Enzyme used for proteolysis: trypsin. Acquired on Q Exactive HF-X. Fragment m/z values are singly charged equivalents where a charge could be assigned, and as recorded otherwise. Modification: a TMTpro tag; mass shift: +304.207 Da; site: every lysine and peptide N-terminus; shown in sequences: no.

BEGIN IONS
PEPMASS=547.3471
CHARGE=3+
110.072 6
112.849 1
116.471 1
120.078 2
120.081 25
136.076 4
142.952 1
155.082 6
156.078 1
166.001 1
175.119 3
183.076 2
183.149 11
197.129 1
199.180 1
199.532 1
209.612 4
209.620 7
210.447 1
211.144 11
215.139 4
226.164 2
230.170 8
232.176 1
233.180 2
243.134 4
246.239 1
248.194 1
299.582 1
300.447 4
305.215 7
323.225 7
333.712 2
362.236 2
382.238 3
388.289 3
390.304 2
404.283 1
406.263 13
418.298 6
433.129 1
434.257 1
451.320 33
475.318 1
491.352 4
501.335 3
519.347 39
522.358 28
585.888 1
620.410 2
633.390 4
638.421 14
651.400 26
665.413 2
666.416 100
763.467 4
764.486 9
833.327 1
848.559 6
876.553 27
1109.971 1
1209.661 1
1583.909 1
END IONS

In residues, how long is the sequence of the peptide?
Residue count: 9.

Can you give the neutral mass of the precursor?
The expression (m/z − 1.00728) × 3 evaluates to 1639.019 Da.

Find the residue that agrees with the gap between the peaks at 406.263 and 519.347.
Observed difference: 113.084. Matching residue: leucine or isoleucine (L/I). Residue mass: 113.084.

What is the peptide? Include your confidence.
  TLFPLIEAK: 99%

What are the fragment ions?
666.42 b3, 519.35 b2, 451.32 y1, 522.36 y2, 876.55 b5, 651.40 y3, 120.08 F immonium, 638.42 a3, 406.26 b1, 183.15 internal PL-CO, 211.14 internal PL, 764.49 y4, 305.22 tag ion, 848.56 a5, 633.39 y3-H2O, 215.14 internal IE-CO, 243.13 internal IE, 763.47 b4, 491.35 a2, 501.34 b2-H2O, 226.16 y1 2+